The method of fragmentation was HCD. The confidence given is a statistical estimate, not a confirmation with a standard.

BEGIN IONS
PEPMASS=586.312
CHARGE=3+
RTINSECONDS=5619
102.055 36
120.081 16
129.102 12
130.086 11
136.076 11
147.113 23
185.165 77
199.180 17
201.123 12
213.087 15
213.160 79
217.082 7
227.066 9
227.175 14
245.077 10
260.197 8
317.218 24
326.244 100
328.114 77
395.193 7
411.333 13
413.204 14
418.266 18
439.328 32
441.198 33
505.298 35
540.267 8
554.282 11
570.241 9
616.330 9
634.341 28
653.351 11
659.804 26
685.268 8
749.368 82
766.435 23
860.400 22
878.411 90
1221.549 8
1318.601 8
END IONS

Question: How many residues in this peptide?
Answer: Residue count: 16.

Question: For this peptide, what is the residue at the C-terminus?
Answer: K, lysine.

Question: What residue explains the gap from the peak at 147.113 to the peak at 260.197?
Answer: The match is leucine or isoleucine (L/I): gap 113.084, residue mass 113.084.

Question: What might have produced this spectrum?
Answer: VILLPDDIEDESTGLK
ID confidence: 0.99

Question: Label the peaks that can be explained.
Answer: imm. E at 102.055, y1-H2O at 129.102, y1-NH3 at 130.086, y1 at 147.113, a2 at 185.165, int(IL-CO) at 199.180, y4-NH3 2+ at 201.123, int(PD) at 213.087, b2 at 213.160, int(ES) at 217.082, int(ED-H2O) at 227.066, int(IL) at 227.175, int(ED) at 245.077, y2 at 260.197, y3 at 317.218, b3 at 326.244, int(PDD) at 328.114, a4 at 411.333, y4 at 418.266, b4 at 439.328, int(LPDD) at 441.198, y5 at 505.298, int(PDDIE) at 570.241, y6-H2O at 616.330, y6 at 634.341, y12 2+ at 659.804, int(PDDIED) at 685.268, y7 at 749.368, b7 at 766.435, y8-H2O at 860.400, y8 at 878.411, y11 at 1221.549, y12 at 1318.601

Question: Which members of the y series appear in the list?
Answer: y1, y2, y3, y4, y5, y6, y7, y8, y11 and y12.

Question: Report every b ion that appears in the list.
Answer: b2, b3, b4 and b7.

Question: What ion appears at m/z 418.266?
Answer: That peak, m/z 418.266, is y4: the last 4 residues (TGLK), charge 1+.